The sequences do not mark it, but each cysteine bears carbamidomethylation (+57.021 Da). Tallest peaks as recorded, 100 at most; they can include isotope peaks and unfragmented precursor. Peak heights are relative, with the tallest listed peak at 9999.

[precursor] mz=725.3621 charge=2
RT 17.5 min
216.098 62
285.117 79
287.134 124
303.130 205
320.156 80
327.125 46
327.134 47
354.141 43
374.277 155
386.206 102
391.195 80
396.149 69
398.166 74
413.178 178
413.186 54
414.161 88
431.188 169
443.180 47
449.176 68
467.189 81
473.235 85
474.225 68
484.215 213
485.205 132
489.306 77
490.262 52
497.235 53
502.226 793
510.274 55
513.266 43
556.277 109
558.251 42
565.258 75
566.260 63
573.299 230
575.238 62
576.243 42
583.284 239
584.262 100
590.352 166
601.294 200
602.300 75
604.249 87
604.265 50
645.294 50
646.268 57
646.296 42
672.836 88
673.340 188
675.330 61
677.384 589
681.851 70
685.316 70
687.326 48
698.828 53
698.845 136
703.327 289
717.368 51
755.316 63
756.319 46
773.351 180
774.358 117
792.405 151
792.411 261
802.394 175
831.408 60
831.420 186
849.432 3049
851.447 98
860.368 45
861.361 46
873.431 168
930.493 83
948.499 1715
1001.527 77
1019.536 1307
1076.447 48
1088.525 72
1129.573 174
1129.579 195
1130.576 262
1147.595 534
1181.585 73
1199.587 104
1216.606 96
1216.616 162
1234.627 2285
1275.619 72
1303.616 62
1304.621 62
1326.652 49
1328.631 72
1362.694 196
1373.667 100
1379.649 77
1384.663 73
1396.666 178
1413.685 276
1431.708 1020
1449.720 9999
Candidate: SQSQAVGDSTDKVK
Confidence: very strong, 99%
Other contenders: none in contention
Molecular formula: C58H100N18O25
Backbone bonds with an ion: 12 of 13
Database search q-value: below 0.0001
Measured neutral mass: 1448.710 Da
Peak assignments: 216.098 is b2, 285.117 is b3-H2O, 287.134 is int(SQA), 303.130 is b3, 374.277 is y3, 386.206 is int(SQAV), 413.178 is b4-H2O, 414.161 is b4-NH3, 431.188 is b4, 484.215 is b5-H2O, 489.306 is y4, 502.226 is b5, 510.274 is y10²⁺, 573.299 is a6, 583.284 is b6-H2O, 584.262 is b6-NH3, 590.352 is y5, 601.294 is b6, 602.300 is b6 isotope, 672.836 is y13-H2O²⁺, 673.340 is y13-NH3²⁺, 677.384 is y6, 681.851 is y13²⁺, 792.411 is y7, 831.420 is y8-H2O, 849.432 is y8, 860.368 is b9, 930.493 is y9-H2O, 948.499 is y9, 1001.527 is y10-H2O, 1019.536 is y10, 1076.447 is b11, 1129.579 is y11-H2O, 1130.576 is y11-NH3, 1147.595 is y11, 1216.616 is y12-H2O, 1234.627 is y12, 1275.619 is a13, 1303.616 is b13, 1304.621 is b13 isotope, 1362.694 is y13, 1449.720 is precursor

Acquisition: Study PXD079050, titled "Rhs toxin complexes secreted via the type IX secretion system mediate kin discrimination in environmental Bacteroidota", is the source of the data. The sample originates from Chryseobacterium nematophagum. The study asks how Rhs toxin complexes (RtnA, RtnB, RtnC) of Chryseobacterium nematophagum are secreted and whether secretion depends on the type IX secretion system. Culture supernatant proteins (secretomes) from wild type and a T9SS mutant were compared by label-free proteomics, three replicates each. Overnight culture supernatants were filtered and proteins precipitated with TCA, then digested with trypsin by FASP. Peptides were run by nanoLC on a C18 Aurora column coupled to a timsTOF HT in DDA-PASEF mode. Recorded for this sample: material: culture supernatant (secreted proteins); genotype: wild type; time: overnight culture; extract: TCA precipitation. Proteolysis: trypsin. Note that the instrument was timsTOF HT.